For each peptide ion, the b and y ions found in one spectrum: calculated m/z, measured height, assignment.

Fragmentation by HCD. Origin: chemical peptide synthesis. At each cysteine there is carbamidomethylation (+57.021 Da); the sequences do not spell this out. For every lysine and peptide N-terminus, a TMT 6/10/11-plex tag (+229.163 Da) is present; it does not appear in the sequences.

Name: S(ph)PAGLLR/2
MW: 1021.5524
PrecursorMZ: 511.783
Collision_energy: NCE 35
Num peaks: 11
175.119 59 y(1)
288.203 5 y(2)
397.169 72 b(1)
401.287 3 y(3)
458.309 14 y(4)
529.346 5 y(5)
565.258 6 b(3)
622.280 10 b(4)
626.398 100 y(6)
735.364 18 b(5)
848.448 6 b(6)

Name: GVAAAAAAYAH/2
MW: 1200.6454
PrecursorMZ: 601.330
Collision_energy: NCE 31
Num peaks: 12
156.077 100 y(1)
227.114 17 y(2)
386.260 2 b(2)
390.177 6 y(3)
457.297 2 b(3)
528.334 5 b(4)
599.371 8 b(5)
670.409 11 b(6)
741.446 15 b(7)
812.483 28 b(8)
975.546 12 b(9)
1046.583 27 b(10)

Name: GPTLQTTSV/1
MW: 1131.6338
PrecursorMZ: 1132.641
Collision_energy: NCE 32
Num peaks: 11
205.118 1 y(2)
287.192 28 b(1)
384.244 6 b(2)
485.292 52 b(3)
535.272 3 y(5)
598.376 85 b(4)
726.435 100 b(5)
827.482 51 b(6)
846.457 6 y(8)
928.530 34 b(7)
1015.562 23 b(8)

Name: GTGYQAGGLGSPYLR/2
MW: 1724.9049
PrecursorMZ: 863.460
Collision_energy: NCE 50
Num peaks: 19
175.119 100 y(1)
287.192 46 b(1)
288.203 12 y(2)
388.239 39 b(2)
445.261 83 b(3)
451.266 2 y(3)
460.253 1 y(9)^2
548.319 12 y(4)
608.324 63 b(4)
692.373 5 y(6)
736.383 46 b(5)
807.420 13 b(6)
862.478 1 y(8)
864.441 18 b(7)
919.500 1 y(9)
921.463 24 b(8)
990.537 2 y(10)
1034.547 2 b(9)
1091.568 2 b(10)

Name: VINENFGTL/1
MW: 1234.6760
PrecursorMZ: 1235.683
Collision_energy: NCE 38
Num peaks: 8
329.239 100 b(1)
442.323 42 b(2)
556.366 35 b(3)
685.408 30 b(4)
799.451 26 b(5)
946.520 6 b(6)
1003.541 5 b(7)
1104.589 1 b(8)

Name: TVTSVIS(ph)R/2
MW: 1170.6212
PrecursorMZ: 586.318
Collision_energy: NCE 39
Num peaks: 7
175.119 57 y(1)
331.218 54 b(1)
430.286 41 b(2)
531.334 36 b(3)
618.366 100 b(4)
717.434 72 b(5)
830.518 10 b(6)

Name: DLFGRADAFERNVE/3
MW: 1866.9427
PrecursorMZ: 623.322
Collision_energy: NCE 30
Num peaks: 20
148.060 8 y(1)
247.129 3 y(2)
345.197 16 b(1)
409.740 17 b(5)^2
445.258 4 b(6)^2
458.281 4 b(2)
502.772 100 b(7)^2
517.273 10 y(4)
538.290 7 b(8)^2
605.350 8 b(3)
611.825 14 b(9)^2
646.315 5 y(5)
662.371 5 b(4)
676.346 23 b(10)^2
705.842 3 y(12)^2
762.384 17 y(13)^2
793.384 11 y(6)
864.421 36 y(7)
979.448 5 y(8)
1050.485 7 y(9)

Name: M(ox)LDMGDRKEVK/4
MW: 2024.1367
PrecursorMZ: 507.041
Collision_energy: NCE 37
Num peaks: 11
373.253 14 y(5)^3
376.276 7 y(1)
377.206 1 b(1)
474.283 100 y(8)^3
475.344 5 y(2)
481.326 7 y(4)^2
490.290 1 b(2)
512.625 3 y(9)^3
550.320 5 y(10)^3
604.387 3 y(3)
605.317 8 b(3)

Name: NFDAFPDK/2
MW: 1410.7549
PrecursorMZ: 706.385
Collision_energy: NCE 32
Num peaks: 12
344.213 31 b(1)
376.276 100 y(1)
491.282 17 b(2)
588.355 92 y(3)
606.308 91 b(3)
677.346 40 b(4)
735.424 24 y(4)
806.461 48 y(5)
824.414 52 b(5)
921.488 14 y(6)
1036.494 32 b(7)
1068.556 11 y(7)

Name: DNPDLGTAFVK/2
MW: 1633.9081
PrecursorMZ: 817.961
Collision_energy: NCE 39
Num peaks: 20
345.197 78 b(1)
376.276 90 y(1)
459.240 72 b(2)
475.344 34 y(2)
556.293 13 b(3)
622.413 35 y(3)
671.320 100 b(4)
693.450 22 y(4)
784.404 20 b(5)
794.497 14 y(5)
841.425 19 b(6)
851.519 37 y(6)
942.473 16 b(7)
964.603 34 y(7)
1013.510 20 b(8)
1079.630 7 y(8)
1160.578 20 b(9)
1176.683 25 y(9)
1259.647 11 b(10)
1290.725 10 y(10)

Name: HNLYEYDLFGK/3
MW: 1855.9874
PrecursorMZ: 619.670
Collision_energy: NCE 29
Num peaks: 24
241.140 3 b(2)^2
290.686 5 y(3)^2
297.682 11 b(3)^2
347.228 1 y(4)^2
367.229 2 b(1)
376.276 8 y(1)
379.213 8 b(4)^2
433.297 68 y(2)
443.735 35 b(5)^2
481.272 5 b(2)
525.266 6 b(6)^2
580.366 64 y(3)
582.780 100 b(7)^2
594.356 16 b(3)
639.322 5 b(8)^2
693.450 10 y(4)
757.419 9 b(4)
808.477 9 y(5)
886.462 11 b(5)
971.540 3 y(6)
1049.525 1 b(6)
1100.583 1 y(7)
1164.552 8 b(7)
1277.636 2 b(8)

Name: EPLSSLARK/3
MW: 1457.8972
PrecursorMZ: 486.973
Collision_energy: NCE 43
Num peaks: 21
266.692 1 y(2)^2
302.211 3 y(3)^2
358.753 4 y(4)^2
359.213 89 b(1)
376.276 50 y(1)
402.269 5 y(5)^2
445.785 6 y(6)^2
456.266 30 b(2)
502.327 6 y(7)^2
532.377 1 y(2)
550.853 100 y(8)^2
569.350 20 b(3)
603.414 3 y(3)
656.382 17 b(4)
743.414 37 b(5)
803.530 2 y(5)
856.498 4 b(6)
890.562 6 y(6)
927.535 6 b(7)
1003.646 3 y(7)
1100.699 5 y(8)

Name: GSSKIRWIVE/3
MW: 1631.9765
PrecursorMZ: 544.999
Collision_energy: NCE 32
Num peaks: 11
148.060 47 y(1)
247.129 47 y(2)
409.760 60 b(4)^2
466.302 33 b(5)^2
544.353 100 b(6)^2
630.387 13 y(8)^2
637.393 13 b(7)^2
673.903 27 y(9)^2
693.935 53 b(8)^2
743.469 33 b(9)^2
815.477 7 y(6)

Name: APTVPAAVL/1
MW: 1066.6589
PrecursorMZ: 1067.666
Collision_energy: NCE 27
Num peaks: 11
301.207 18 b(1)
398.260 1 b(2)
470.297 17 y(5)
499.308 10 b(3)
569.366 2 y(6)
598.376 100 b(4)
695.429 1 b(5)
766.466 9 b(6)
767.466 21 y(8)
837.503 19 b(7)
936.572 27 b(8)